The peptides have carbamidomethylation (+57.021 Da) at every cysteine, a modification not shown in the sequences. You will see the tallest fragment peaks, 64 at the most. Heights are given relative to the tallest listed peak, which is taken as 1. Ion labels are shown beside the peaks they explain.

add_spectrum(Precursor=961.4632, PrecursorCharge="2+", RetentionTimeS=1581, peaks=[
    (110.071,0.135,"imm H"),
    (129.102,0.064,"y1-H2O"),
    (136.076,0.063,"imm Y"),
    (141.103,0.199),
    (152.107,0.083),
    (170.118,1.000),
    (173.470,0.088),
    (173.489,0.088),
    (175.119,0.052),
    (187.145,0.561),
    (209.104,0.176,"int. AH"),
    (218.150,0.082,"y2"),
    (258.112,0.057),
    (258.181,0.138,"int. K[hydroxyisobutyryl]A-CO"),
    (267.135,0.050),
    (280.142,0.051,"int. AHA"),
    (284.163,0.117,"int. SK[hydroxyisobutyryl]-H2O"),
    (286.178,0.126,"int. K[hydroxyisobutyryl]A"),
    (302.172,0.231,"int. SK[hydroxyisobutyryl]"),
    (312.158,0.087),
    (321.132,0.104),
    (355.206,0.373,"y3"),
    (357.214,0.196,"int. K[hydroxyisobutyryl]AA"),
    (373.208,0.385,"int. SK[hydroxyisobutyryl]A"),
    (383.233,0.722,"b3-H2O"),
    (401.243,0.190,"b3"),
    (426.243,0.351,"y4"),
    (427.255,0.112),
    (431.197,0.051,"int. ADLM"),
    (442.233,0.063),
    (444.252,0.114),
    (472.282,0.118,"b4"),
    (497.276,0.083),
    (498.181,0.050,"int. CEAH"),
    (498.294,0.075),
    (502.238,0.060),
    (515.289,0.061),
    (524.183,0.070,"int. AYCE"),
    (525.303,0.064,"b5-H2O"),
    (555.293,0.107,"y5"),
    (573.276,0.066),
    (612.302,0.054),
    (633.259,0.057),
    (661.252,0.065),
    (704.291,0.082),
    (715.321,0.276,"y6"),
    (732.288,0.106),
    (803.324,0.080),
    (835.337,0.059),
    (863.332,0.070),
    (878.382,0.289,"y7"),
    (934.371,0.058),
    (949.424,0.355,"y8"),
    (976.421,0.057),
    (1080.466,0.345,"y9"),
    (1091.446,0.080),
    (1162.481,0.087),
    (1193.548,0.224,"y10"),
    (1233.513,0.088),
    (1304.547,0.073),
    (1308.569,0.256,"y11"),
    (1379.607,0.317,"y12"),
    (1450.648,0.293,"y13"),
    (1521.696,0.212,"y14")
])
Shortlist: {"VSK[hydroxyisobutyryl]AAADLMAYCEAHAK": "90%"}
Elemental formula: C82H132N22O27S2 | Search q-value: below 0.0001 | Source protein: Guanine nucleotide-binding protein G(I)/G(S)/G(O) subunit gamma-2 (Gng2, P63213) | Location: 30-46 | Measured neutral mass: 1920.912 Da | Residues whose order the peaks leave open: V1-K3, A16-K17

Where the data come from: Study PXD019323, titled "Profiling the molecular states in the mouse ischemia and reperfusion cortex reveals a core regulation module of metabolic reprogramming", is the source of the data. Material from Mus musculus was analysed. Enzyme: trypsin. Mass spectrometer Q Exactive Plus, fragmentation HCD.